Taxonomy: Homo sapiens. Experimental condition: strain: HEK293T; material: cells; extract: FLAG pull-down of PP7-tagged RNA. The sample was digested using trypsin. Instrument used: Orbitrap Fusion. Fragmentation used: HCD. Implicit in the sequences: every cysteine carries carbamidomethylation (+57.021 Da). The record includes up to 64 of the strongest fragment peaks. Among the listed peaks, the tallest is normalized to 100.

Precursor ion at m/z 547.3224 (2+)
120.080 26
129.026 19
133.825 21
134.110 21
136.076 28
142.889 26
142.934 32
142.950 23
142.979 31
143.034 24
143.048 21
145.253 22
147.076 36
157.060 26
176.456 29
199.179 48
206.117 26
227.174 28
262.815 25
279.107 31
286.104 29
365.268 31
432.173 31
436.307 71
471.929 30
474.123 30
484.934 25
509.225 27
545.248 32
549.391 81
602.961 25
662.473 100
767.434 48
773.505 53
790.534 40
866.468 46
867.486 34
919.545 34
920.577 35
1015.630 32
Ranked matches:
1. SSEQILATLK[Label:2H(4)] (99%)
Mods: a SILAC label on K10; Precursor error: -2.4 ppm; Share of listed intensity explained: 46%; Cleavages seen: 5 of 9; Taxon: Homo sapiens; Observed mass: 1092.630 Da
Identified fragments:
120.080 26 = ?
129.026 19 = ?
133.825 21 = ?
134.110 21 = y1-17
136.076 28 = ?
142.889 26 = ?
142.934 32 = ?
142.950 23 = ?
142.979 31 = ?
143.034 24 = ?
143.048 21 = ?
145.253 22 = ?
147.076 36 = a2
157.060 26 = b2-18
176.456 29 = ?
199.179 48 = IL-28 internal
206.117 26 = ?
227.174 28 = IL internal
262.815 25 = ?
279.107 31 = ?
286.104 29 = b3-18
365.268 31 = y3
432.173 31 = b4
436.307 71 = y4
471.929 30 = ?
474.123 30 = ?
484.934 25 = ?
509.225 27 = ?
545.248 32 = b5
549.391 81 = y5
602.961 25 = ?
662.473 100 = y6
767.434 48 = ?
773.505 53 = y7-17
790.534 40 = y7
866.468 46 = ?
867.486 34 = ?
919.545 34 = ?
920.577 35 = ?
1015.630 32 = ?